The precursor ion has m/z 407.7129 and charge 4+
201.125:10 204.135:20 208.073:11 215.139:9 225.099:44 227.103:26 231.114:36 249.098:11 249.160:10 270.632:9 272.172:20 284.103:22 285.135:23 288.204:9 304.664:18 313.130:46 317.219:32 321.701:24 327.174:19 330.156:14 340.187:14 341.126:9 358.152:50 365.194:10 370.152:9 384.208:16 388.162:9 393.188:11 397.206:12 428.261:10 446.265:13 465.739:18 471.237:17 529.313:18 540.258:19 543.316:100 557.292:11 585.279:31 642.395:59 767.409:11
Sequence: YH[Carbamidomethyl]LNIYSHPELGK
Posterior probability: 0.50
Alternatives: [Carbamidomethyl]-YHLNIYSHPELGK, 0.25; other, 0.25
Measured neutral mass: 1626.822 Da
Identified fragments (top candidate):
204.135	y2
317.219	y3
330.156	a2
340.187	int(PEL)
358.152	b2
370.152	int(YSH-H2O)
384.208	y7^2
388.162	int(YSH)
446.265	y4
465.739	y8^2
471.237	b3
543.316	y5
585.279	b4
767.409	y7

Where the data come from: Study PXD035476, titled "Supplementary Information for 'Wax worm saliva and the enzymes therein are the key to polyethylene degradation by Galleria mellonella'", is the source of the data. Sampled organism(s): Galleria mellonella. Experimental condition: material: saliva; time: larva; medium: beeswax. Protease for the digest: trypsin. The experiment used Q Exactive HF as its mass spectrometer.